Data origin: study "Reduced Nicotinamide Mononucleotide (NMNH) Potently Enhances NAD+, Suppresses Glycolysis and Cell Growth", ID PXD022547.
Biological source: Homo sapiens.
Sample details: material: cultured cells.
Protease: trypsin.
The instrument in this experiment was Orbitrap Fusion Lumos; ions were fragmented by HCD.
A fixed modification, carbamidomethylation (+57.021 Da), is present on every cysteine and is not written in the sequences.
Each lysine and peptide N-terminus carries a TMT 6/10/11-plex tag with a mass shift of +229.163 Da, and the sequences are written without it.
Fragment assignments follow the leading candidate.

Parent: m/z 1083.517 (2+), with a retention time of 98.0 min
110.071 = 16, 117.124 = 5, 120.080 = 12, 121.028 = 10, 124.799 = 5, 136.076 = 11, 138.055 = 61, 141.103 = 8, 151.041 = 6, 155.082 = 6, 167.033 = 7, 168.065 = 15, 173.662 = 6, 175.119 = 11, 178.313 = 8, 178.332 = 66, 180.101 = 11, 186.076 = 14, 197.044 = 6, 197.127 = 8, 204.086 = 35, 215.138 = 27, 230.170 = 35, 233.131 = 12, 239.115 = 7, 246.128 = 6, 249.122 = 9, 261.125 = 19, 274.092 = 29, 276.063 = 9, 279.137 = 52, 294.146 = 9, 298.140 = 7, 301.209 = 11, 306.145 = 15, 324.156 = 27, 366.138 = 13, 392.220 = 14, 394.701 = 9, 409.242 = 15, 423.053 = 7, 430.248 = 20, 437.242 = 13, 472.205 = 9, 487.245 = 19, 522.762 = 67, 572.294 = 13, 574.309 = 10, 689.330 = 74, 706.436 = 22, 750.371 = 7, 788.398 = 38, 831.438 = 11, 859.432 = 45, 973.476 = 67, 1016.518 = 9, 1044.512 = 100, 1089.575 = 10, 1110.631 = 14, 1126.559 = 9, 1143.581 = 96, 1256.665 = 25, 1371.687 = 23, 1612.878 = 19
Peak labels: 279.137 = y_2 +M(+15.99)L | 392.220 = y_3 +I | 301.209 = b_1 +A | 430.248 = b_2 +E | 574.309 = b_4 +GS | 689.330 = b_5 +D | 788.398 = b_6 +V | 859.432 = b_7 +A | 973.476 = b_8 +N | 1044.512 = b_9 +A | 1143.581 = b_10 +V | 1256.665 = b_11 +L | 1371.687 = b_12 +D | 215.138 = y_2-CH4SO | 261.125 = y_2-H2O | 1126.559 = b_10-NH3 | 831.438 = a_7 | 1016.518 = a_9 | 276.063 = internal DC | 230.170 = whole tag
Rank 1: AEGSDVANAVLDGADCIM(+15.99)L
Reliability: 99%
Calculated mass: 2165.0183 Da
Explained intensity: 50%
Protein's organism: Homo sapiens